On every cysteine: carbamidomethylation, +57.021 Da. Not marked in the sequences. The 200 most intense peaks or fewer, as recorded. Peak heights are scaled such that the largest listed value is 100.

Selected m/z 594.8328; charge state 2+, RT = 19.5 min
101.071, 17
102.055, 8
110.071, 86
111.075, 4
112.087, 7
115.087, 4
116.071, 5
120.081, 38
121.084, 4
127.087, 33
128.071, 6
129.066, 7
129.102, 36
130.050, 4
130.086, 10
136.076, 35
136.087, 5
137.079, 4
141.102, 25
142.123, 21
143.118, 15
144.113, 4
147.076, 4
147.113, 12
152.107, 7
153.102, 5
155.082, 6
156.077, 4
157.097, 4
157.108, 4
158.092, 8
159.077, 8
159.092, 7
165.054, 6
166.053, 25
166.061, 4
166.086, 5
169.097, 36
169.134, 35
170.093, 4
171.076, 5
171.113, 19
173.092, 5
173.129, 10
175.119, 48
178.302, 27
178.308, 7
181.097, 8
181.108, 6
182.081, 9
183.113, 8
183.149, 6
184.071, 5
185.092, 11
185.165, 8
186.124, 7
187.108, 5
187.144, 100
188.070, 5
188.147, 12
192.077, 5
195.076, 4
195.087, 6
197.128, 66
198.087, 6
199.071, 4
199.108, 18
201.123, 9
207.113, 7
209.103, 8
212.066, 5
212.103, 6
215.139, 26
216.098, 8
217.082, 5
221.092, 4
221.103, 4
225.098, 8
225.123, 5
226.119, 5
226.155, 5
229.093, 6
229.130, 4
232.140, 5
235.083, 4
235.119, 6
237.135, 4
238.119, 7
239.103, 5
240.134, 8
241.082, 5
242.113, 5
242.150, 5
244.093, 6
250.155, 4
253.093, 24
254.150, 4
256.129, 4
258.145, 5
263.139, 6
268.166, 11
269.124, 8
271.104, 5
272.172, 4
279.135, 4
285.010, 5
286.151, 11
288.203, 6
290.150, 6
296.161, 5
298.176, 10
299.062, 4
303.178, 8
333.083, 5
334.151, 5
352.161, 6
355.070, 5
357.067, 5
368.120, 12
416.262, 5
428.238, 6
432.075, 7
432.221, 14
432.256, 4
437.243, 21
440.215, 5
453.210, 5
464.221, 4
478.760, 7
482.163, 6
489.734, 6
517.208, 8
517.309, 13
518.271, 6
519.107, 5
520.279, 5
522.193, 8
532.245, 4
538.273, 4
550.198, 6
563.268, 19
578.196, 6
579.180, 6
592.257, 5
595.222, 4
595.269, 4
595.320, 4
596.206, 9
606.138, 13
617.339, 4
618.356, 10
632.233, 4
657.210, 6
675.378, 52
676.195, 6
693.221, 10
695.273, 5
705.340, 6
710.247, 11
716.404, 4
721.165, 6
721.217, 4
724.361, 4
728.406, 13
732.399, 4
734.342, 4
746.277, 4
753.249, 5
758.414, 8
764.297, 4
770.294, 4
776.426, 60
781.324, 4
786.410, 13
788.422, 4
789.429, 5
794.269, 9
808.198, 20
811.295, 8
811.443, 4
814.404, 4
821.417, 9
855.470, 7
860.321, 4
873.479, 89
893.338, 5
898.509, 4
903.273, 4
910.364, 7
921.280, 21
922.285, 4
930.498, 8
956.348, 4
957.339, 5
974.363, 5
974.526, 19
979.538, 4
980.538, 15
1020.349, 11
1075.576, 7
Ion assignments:
101.071	immonium Q
112.087	immonium R-NH3
157.108	y1-H2O
158.092	y1-NH3
175.119	y1
187.144	a2
188.147	a2 13C
197.128	b2-H2O
215.139	b2
238.119	internal-PTG-H2O
256.129	internal-PTG
286.151	y2-NH3
298.176	b3-H2O
303.178	y2
416.262	y3
428.238	y8-H2O++
437.243	y8++
478.760	y9-H2O++
517.309	y4
618.356	y5
675.378	y6
758.414	y7-H2O
776.426	y7
855.470	y8-H2O
873.479	y8
974.526	y9
1075.576	y10
Proposed peptide: LTTPTGTTIQR
Confidence: very high, 99%
PTMs: none; Species: Scylla paramamosain; Measured neutral mass: 1187.651 Da

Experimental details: Organism(s): Scylla paramamosain. enzyme=trypsin. Acquisition: HCD on Orbitrap Fusion Lumos.